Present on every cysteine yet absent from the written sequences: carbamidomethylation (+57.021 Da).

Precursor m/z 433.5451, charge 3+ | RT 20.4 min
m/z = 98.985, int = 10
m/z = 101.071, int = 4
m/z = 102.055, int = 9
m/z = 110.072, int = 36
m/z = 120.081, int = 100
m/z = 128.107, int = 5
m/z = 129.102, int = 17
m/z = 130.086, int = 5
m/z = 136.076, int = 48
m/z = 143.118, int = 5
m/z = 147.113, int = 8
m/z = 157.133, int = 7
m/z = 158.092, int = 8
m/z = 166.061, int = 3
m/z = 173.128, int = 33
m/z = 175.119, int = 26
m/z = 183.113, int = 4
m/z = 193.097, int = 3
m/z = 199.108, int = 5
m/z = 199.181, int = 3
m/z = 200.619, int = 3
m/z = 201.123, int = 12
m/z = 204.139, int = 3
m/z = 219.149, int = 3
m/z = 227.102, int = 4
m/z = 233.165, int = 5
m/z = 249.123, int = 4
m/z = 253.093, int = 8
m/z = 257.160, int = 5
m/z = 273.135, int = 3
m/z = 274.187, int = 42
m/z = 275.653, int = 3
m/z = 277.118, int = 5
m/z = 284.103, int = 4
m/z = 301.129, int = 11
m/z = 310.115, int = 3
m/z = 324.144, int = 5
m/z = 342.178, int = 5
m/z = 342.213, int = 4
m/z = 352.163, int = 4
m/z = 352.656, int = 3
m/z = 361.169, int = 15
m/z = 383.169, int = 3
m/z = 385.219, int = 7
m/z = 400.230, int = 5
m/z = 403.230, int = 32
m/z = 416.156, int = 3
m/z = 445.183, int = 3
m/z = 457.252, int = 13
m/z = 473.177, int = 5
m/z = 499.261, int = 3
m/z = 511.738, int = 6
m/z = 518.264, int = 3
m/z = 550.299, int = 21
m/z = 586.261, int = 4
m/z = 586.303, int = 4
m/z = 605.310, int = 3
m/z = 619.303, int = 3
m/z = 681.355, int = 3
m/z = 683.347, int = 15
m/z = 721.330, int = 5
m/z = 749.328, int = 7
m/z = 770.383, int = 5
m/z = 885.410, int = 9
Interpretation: LYHDGYFEVR
Estimated probability: 0.99
Modified residues: none
Elemental formula: C61H83N15O17
Explained intensity: 63%
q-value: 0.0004
From protein: tryptophan synthase (trpB2, L7VLG7)
Position in protein: 353-362
Protein's organism: Thermoclostridium stercorarium
Precursor neutral mass: 1297.613 Da
Fragment ions: y1 175.119, y2 274.187, y3 403.230, y4 550.299, y4^2+ 275.653, y6 770.383, y7 885.410, y8^2+ 511.738, b5 586.261, b6 749.328, y1-17 158.092, y2-17 257.160, y3-18 385.219, a6 721.330, internal FE-28 249.123, internal HD 253.093, internal YH-28 273.135, internal FE 277.118, internal YH 301.129, internal HDG 310.115, internal YHD 416.156, internal YHDG 473.177, E immonium 102.055, H immonium 110.072, F immonium 120.081, Y immonium 136.076
Likely also present: IGVTM(+15.99)VPEGPAGR/3 at m/z 433.90, with y4 400.230, y5 457.252, b5 518.264, y7 683.347

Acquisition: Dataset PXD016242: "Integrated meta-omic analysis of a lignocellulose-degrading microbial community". Recorded for this sample: organism: SEM1b microbial consortium (Ruminiclostridium thermocellum, Coprothermobacter proteolyticus, Methanothermobacter thermautotrophicus and others); material: cells from culture; medium: spruce cellulose medium; time: 38 h. The digest was prepared with trypsin. Instrument = Q Exactive; fragmentation = HCD.